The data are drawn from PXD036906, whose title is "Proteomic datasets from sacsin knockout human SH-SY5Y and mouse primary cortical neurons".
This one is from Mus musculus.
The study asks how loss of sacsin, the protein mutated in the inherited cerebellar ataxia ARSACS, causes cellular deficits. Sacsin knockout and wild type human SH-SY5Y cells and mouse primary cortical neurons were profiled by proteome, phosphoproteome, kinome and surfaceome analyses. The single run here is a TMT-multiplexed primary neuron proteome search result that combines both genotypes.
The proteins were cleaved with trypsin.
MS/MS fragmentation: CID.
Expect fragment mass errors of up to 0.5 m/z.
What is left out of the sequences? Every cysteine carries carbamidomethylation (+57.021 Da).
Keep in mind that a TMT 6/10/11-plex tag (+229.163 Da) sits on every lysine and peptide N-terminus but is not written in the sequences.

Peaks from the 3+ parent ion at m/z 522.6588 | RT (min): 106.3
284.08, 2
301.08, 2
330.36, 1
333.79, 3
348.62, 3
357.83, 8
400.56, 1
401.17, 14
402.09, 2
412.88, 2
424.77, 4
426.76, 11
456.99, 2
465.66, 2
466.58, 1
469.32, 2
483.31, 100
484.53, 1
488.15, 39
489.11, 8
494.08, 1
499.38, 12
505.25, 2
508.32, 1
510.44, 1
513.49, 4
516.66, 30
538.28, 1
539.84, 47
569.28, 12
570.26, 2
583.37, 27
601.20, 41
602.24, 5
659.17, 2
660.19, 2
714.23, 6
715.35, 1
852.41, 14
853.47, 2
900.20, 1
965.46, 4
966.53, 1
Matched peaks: 333.79 = b4^2 | 348.62 = y6-H2O^2 | 357.83 = y6^2 | 401.17 = y3 | 402.09 = y3 isotope | 426.76 = b5^2 | 483.31 = b6^2 | 488.15 = y4 | 489.11 = y4 isotope | 499.38 = y8^2 | 516.66 = precursor-H2O^3 | 539.84 = b7^2 | 569.28 = b3 | 570.26 = b3 isotope | 583.37 = b8^2 | 601.20 = y5 | 602.24 = y5 isotope | 714.23 = y6 | 715.35 = y6 isotope | 852.41 = b5 | 853.47 = b5 isotope | 965.46 = b6 | 966.53 = b6 isotope
Best hit: ILIPWLLSPER (confidence 99%)
Calculated mass: 1564.9544 Da
Bond coverage: 6 of 10
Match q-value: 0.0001
Source protein: Atlastin-1 (Atl1, Q8BH66)
Position in protein: 299-309
Organism: Mus musculus
Observed mass: 1564.955 Da
Order not fixed by the main ion series: I1-I3, P9-R11